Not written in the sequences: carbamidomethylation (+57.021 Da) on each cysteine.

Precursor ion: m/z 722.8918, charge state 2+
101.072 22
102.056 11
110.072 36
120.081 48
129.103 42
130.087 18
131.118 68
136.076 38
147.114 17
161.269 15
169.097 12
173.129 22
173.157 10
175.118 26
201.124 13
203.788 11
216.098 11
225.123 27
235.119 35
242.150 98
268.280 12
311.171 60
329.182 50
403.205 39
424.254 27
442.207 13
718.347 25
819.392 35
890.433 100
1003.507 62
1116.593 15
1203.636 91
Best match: LQSLIATSLDNNR
P(correct): 0.99
Formula: C60H105N19O22 | Calculated mass: 1443.7682 Da | Error: +0.6 ppm | Bond coverage: 8 of 12 | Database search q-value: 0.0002 | Protein: Efflux transporter outer membrane subunit (H16_A3731, Q0K5D4) | Protein's organism: Cupriavidus necator | Observed mass: 1443.769 Da
Assignments: 890.43 -> y8 | 242.15 -> b2 | 1203.64 -> y11 | 1003.51 -> y9 | 311.17 -> b3-H2O | 329.18 -> b3 | 403.21 -> y3 | 819.39 -> y7 | 225.12 -> b2-NH3 | 424.25 -> b4-H2O | 175.12 -> y1 | 718.35 -> y6 | 173.13 -> internal SL-CO | 101.07 -> immonium Q | 1116.59 -> y10 | 201.12 -> internal SL | 216.10 -> internal QS

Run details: Species of origin: Cupriavidus necator H16. Recorded for this sample: strain: Re2058/pCB113 (derived from H16); material: promoter pull-down eluate from crude protein extract; medium: mineral salts medium with canola oil and urea; treatment: promoter DNA pull-down. Enzyme used for proteolysis: trypsin. Mass spectrometer used: Q Exactive HF. Multiply charged fragments may be listed at their singly charged m/z, since the data were charge-deconvoluted.